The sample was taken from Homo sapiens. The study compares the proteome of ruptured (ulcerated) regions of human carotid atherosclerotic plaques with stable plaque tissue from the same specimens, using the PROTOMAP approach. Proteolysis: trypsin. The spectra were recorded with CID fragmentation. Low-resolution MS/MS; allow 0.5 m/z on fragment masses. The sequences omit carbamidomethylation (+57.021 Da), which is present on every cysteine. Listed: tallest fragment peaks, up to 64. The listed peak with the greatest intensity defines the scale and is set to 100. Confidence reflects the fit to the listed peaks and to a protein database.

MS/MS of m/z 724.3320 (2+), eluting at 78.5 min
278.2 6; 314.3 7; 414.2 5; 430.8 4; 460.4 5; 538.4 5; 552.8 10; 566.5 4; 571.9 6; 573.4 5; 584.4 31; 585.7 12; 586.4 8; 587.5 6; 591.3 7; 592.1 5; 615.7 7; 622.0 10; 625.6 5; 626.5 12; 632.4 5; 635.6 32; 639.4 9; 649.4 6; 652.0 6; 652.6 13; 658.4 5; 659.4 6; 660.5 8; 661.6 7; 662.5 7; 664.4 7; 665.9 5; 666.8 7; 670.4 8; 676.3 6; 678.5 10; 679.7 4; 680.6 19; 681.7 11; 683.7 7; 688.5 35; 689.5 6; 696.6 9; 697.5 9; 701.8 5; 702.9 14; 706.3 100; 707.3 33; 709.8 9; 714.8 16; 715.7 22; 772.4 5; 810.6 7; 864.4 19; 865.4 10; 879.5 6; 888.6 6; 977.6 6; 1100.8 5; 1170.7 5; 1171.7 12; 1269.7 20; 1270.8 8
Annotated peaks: y(2) +VC (278.2); y(7) (864.4); y(8) +L (977.6); y(11)^2 +GDK (639.4); b(6) (584.4); b(8) +PE (810.6); b(11) +CEA (1170.7); b(12) +V (1269.7); b(12)^2 (635.6); b(6)-18 (566.5); b(7)-17 (664.4); precursor-18^2 (715.7); y(7)+i (865.4); b(12)+i (1270.8)
Proposed peptides:
1. AVGDKLPECEAVC - 0.99
Elemental formula: C59H98N16O22S2
Precursor error: +0.8 ppm
Cleavages seen: 6 of 12
Measured neutral mass: 1446.649 Da
Cleavage: one end was not made by the enzyme
Order not shown by the fragments: A1-V2, G3-K5, P7-E8, C9-A11